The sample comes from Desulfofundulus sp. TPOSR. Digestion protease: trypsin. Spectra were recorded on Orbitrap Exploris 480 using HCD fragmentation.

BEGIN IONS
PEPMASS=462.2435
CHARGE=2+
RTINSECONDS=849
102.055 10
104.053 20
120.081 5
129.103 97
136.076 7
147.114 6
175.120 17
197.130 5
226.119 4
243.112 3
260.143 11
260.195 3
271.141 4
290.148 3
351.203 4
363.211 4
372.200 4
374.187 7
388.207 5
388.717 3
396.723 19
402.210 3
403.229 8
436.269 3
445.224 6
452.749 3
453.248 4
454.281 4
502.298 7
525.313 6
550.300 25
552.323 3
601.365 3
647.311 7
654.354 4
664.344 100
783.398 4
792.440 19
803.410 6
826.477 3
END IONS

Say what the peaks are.
y1 175.12
y2 290.15
y3 403.23
y4 550.30
y5 664.34
y6 792.44
y6^2 396.72
b2 260.14
b3 374.19
y5-NH3 647.31
y6-NH3^2 388.21
imm. M 104.05
imm. F 120.08

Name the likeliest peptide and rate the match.
MKNFIDR (0.99)

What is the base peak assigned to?
Ion: y5. m/z: 664.344. Corresponds to the last 5 residues (NFIDR), charge 1+.

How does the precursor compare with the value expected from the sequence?
The calculated m/z equals 462.2420; accordingly, the error equals +3.2 ppm.

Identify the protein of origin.
Flavodoxin family protein (GFC01_00905, A0A6N7ILK0, Desulfofundulus thermobenzoicus), residues 94 to 100; the same sequence is also encoded elsewhere (other genes: 1).

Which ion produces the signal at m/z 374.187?
m/z 374.187 is labelled b3, which refers to the first 3 residues (MKN), charge 1+.